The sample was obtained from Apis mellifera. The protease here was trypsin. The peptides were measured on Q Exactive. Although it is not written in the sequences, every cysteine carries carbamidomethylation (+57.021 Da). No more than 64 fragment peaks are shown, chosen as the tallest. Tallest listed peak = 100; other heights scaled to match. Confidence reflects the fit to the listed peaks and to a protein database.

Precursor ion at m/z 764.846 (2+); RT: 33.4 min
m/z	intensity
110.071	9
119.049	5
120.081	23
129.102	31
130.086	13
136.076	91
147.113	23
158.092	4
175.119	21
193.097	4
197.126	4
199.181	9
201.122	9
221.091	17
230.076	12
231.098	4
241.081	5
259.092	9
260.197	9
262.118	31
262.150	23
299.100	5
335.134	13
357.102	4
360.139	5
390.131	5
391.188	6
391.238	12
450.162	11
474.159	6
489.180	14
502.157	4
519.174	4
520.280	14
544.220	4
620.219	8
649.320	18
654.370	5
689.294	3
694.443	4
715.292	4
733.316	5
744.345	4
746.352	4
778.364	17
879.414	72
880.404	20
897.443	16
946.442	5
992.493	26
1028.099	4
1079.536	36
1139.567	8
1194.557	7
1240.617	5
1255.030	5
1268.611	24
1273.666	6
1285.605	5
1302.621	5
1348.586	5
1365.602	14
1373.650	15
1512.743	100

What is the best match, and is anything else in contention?
YGNDSITEEEMIK
Match probability: 0.99

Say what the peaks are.
129.10: y1-H2O
130.09: y1-NH3
136.08: imm. Y
147.11: y1
193.10: a2
201.12: SI internal
221.09: b2
230.08: ND internal
231.10: TE internal
241.08: EE-H2O internal
259.09: EE internal
260.20: y2
335.13: b3
360.14: TEE internal
390.13: EEM internal
391.24: y3
450.16: b4
489.18: TEEE internal
519.17: EEEM internal
520.28: y4
649.32: y5
733.32: b7-H2O
778.36: y6
879.41: y7
992.49: y8
1079.54: y9
1194.56: y10
1348.59: y12-NH3

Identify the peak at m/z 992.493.
The signal at m/z 992.493 is annotated y8: the last 8 residues (ITEEEMIK), charge 1+.

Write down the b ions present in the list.
b2, b3 and b4.